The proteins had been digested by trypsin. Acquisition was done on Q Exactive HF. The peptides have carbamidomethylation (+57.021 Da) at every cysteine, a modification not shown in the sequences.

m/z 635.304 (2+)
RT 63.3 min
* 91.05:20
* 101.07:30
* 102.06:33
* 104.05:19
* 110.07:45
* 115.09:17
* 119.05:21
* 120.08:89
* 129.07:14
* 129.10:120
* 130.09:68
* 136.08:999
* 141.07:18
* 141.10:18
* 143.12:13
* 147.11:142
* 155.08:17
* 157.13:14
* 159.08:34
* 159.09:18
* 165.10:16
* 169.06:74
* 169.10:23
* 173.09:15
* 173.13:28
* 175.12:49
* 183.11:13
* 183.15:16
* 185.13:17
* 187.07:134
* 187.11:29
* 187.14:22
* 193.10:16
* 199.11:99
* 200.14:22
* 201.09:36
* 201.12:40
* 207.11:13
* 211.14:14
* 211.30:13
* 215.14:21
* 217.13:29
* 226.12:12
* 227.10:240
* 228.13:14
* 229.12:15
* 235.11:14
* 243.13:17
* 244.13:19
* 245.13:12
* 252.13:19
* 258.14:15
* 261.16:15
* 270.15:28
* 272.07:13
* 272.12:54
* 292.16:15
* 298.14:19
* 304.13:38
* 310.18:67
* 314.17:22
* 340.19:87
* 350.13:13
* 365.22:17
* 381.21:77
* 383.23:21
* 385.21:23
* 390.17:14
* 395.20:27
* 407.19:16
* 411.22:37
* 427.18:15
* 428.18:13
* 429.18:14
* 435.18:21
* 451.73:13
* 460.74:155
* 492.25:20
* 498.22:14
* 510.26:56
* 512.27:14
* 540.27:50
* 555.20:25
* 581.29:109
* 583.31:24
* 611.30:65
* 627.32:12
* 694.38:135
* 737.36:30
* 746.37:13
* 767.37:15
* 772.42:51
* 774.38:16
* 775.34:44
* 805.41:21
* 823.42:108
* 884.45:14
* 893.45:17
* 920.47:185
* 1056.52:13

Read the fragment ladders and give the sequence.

In neutral form, the 2+ precursor at m/z 635.304 has a mass of 1268.593 Da.

y ladder, read from the C-terminal end, beginning with water plus a proton (19.018):
y1 147.11: +128.09 = K
y2 310.18: +163.07 = Y
y3 381.21: +71.03 = A
y4 510.26: +129.05 = E
y5 581.29: +71.03 = A
y6 694.38: +113.09 = L/I
y7 823.42: +129.04 = E
y8 920.47: +97.05 = P
Intact peptide (MH+) less the final y ion: 349.13 = a mass that would fit W + Y

The b ions, taken from the N-terminus, build up from a proton (1.007):
b? 187.07: +186.06 = a mass that would fit W, or A + D, or E + G
b? 350.13: +163.06 = Y

Putting the steps together: (186.06 Da)YPELAEAYK. This is not a full sequence. L is written for L/I.

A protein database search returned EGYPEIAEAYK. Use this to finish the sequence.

186.06 Da is EG, whose residues add up to 186.064.
Peptide mass: 1268.592 Da (calculated).

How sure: 99%
Peaks accounted for:
102.06,a1
129.10,y1-H2O
130.09,y1-NH3
136.08,Imm-Y
147.11,y1
157.13,IA-CO internal
159.08,a2
169.06,b2-H2O
173.09,AE-CO internal
185.13,IA internal
187.07,b2
199.11,PE-CO internal
201.09,AE internal
207.11,AY-CO internal
215.14,EI-CO internal
227.10,PE internal
235.11,AY internal
243.13,EI internal
272.12,AEA internal
292.16,y2-H2O
310.18,y2
314.17,EIA internal
340.19,PEI internal
350.13,b3
381.21,y3
385.21,IAEA internal
390.17,YPE internal
411.22,PEIA internal
429.18,b4-H2O
451.73,y8-H2O(2+)
460.74,y8(2+)
492.25,y4-H2O
510.26,y4
540.27,PEIAE internal
581.29,y5
611.30,PEIAEA internal
694.38,y6
805.41,y7-H2O
823.42,y7
920.47,y8